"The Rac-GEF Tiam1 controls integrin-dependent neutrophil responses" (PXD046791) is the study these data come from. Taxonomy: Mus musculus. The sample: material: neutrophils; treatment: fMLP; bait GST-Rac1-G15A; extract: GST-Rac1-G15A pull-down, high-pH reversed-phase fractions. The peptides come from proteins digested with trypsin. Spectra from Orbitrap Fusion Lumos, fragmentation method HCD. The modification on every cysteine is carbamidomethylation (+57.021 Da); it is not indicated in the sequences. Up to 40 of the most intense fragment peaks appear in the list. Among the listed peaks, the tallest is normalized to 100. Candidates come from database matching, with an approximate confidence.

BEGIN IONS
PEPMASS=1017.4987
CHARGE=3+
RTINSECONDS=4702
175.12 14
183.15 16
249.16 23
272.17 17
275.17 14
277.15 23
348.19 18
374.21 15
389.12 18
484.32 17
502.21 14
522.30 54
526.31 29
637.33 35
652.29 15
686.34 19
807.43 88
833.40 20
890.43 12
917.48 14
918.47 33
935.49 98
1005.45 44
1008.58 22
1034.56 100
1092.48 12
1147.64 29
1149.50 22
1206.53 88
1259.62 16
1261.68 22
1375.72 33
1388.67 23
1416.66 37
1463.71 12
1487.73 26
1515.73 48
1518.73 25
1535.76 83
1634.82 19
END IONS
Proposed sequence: RQAGICFGDSGGPLVCNNLVQGIDSFIR
Estimated confidence: very strong
Close rivals: none
Share of listed intensity explained: 86%
Bond coverage: 20 of 27
From protein: Neutrophil elastase (Elane, Q3UP87)
Measured neutral mass: 3049.474 Da
Order not shown by the fragments: R1-I5, G22-I23, S25-I27
Assignments:
- y1, 175.12
- internal SFI, 348.19
- internal CNN, 389.12
- internal CNNL, 502.21
- y4, 522.30
- b5, 526.31
- y5, 637.33
- b13++, 652.29
- b6, 686.34
- y7, 807.43
- b7, 833.40
- b8, 890.43
- y8-H2O, 917.48
- y8-NH3, 918.47
- y8, 935.49
- b9, 1005.45
- y9, 1034.56
- b10, 1092.48
- y10, 1147.64
- b11, 1149.50
- b12, 1206.53
- y11, 1261.68
- y12, 1375.72
- a14, 1388.67
- b14, 1416.66
- a15, 1487.73
- b15, 1515.73
- y13-NH3, 1518.73
- y13, 1535.76
- y14, 1634.82